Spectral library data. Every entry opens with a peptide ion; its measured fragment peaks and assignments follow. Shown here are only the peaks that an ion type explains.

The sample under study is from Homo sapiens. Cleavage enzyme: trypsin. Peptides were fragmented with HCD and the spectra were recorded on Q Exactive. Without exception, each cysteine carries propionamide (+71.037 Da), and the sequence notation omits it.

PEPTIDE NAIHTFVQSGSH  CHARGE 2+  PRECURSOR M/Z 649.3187
101.072; 13 <imm. Q> / 110.072; 100 <imm. H> / 120.082; 12 <imm. F> / 138.067; 3 <y(1)-18> / 156.077; 58 <y(1)> / 158.093; 20 <a(2)> / 186.088; 38 <b(2)> / 216.099; 2 <internal QS> / 223.156; 2 <internal IH-28> / 225.099; 6 <y(2)-18>
239.116; 11 <internal HT> / 243.110; 11 <y(2)> / 251.151; 7 <internal IH> / 299.140; 5 <y(6)-17(2+)> / 299.173; 13 <b(3)> / 300.132; 6 <y(3)> / 387.162; 14 <y(4)> / 408.238; 2 <a(4)> / 436.234; 7 <b(4)> / 485.254; 4 <internal HTFV>
497.216; 5 <y(5)-18> / 498.199; 7 <y(5)-17> / 500.238; 15 <y(9)(2+)> / 515.223; 5 <y(5)> / 519.268; 5 <b(5)-18> / 537.279; 7 <b(5)> / 547.776; 2 <y(10)-18(2+)> / 614.295; 9 <y(6)> / 640.309; 5 <parent-18(2+)> / 684.354; 3 <b(6)>
761.361; 11 <y(7)> / 783.418; 4 <b(7)> / 844.401; 8 <y(8)-18> / 845.386; 2 <y(8)-17> / 862.409; 20 <y(8)> / 982.446; 4 <y(9)-17> / 999.472; 16 <y(9)>
Match probability: 99%

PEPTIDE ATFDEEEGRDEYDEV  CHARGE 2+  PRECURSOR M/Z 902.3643
136.076; 45 <imm. Y> / 145.097; 54 <a(2)> / 173.092; 68 <b(2)> / 229.118; 100 <y(2)-18> / 302.151; 38 <b(3)-18> / 435.187; 25 <b(4)> / 982.412; 66 <y(8)> / 1111.454; 51 <y(9)> / 1240.496; 60 <y(10)> / 1279.508; 57 <b(11)>
1369.539; 42 <y(11)> / 1442.575; 29 <b(12)> / 1484.567; 57 <y(12)> / 1557.601; 59 <b(13)> / 1631.642; 33 <y(13)>
Match probability: 99%

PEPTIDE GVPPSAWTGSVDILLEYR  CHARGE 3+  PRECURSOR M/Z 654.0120
136.076; 34 <imm. Y> / 157.097; 10 <b(2)> / 158.092; 10 <y(1)-17> / 159.078; 3 <internal SA> / 159.092; 14 <imm. W> / 159.113; 7 <internal SV-28> / 169.133; 5 <internal VP-28> / 175.119; 28 <y(1)> / 185.092; 5 <internal PS> / 187.108; 7 <internal SV>
197.129; 5 <internal VP> / 199.180; 17 <internal IL-28> / 201.124; 21 <internal DI-28> / 215.103; 11 <internal VD> / 215.139; 5 <internal LE-28> / 227.175; 10 <internal IL> / 229.118; 9 <internal DI> / 238.119; 5 <internal PSA-18> / 243.134; 8 <internal LE> / 254.150; 3 <b(3)>
256.129; 4 <internal PSA> / 282.147; 7 <y(4)-17(2+)> / 302.135; 9 <internal SVD> / 321.156; 13 <y(2)-17> / 338.182; 63 <y(2)> / 353.183; 10 <internal PPSA> / 359.156; 5 <internal GSVD> / 432.188; 5 <internal WTGS> / 449.214; 5 <y(3)-18> / 467.225; 51 <y(3)>
539.259; 15 <internal PPSAW> / 563.286; 5 <y(4)-17> / 580.309; 100 <y(4)> / 693.393; 88 <y(5)> / 806.479; 30 <y(6)> / 921.505; 50 <y(7)> / 1020.577; 7 <y(8)> / 1107.603; 4 <y(9)> / 1154.543; 5 <b(12)> / 1164.637; 11 <y(10)>
1265.671; 8 <y(11)>
Match probability: 99%

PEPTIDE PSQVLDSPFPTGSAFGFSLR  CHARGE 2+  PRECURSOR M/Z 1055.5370
157.097; 7 <a(2)> / 167.081; 9 <b(2)-18> / 175.119; 12 <y(1)> / 183.113; 5 <internal SL-18> / 185.092; 11 <b(2)> / 185.164; 4 <internal VL-28> / 200.139; 6 <internal QV-28> / 201.123; 7 <internal SL> / 213.159; 4 <internal VL> / 216.098; 13 <internal SQ>
228.134; 12 <internal QV> / 229.118; 5 <internal LD> / 285.156; 3 <a(3)> / 288.204; 3 <y(2)> / 292.129; 8 <internal GFS> / 295.140; 42 <b(3)-18> / 313.150; 68 <b(3)> / 315.167; 8 <internal SQV> / 341.218; 4 <internal QVL> / 343.162; 6 <internal PTGS>
375.235; 7 <y(3)> / 384.224; 19 <a(4)> / 394.209; 5 <b(4)-18> / 395.191; 4 <b(4)-17> / 412.219; 49 <b(4)> / 428.249; 3 <internal SQVL> / 456.246; 5 <internal QVLD> / 497.309; 10 <a(5)> / 507.295; 3 <b(5)-18> / 525.306; 15 <b(5)>
579.325; 10 <y(5)> / 622.319; 5 <b(6)-18> / 623.309; 4 <b(6)-17> / 640.330; 17 <b(6)> / 709.357; 6 <b(7)-18> / 726.397; 7 <y(6)> / 727.368; 10 <b(7)> / 797.430; 7 <y(7)> / 884.464; 5 <y(8)> / 941.486; 13 <y(9)>
1042.533; 5 <y(10)> / 1121.580; 3 <y(11)-18> / 1122.564; 5 <y(11)-17> / 1139.586; 65 <y(11)> / 1286.656; 12 <y(12)> / 1383.707; 100 <y(13)> / 1452.729; 4 <y(14)-18> / 1453.718; 7 <y(14)-17> / 1470.738; 65 <y(14)> / 1567.749; 4 <y(15)-18>
1568.749; 5 <y(15)-17> / 1585.766; 45 <y(15)> / 1681.824; 4 <y(16)-17> / 1698.851; 36 <y(16)> / 1797.920; 11 <y(17)>
Match probability: 99%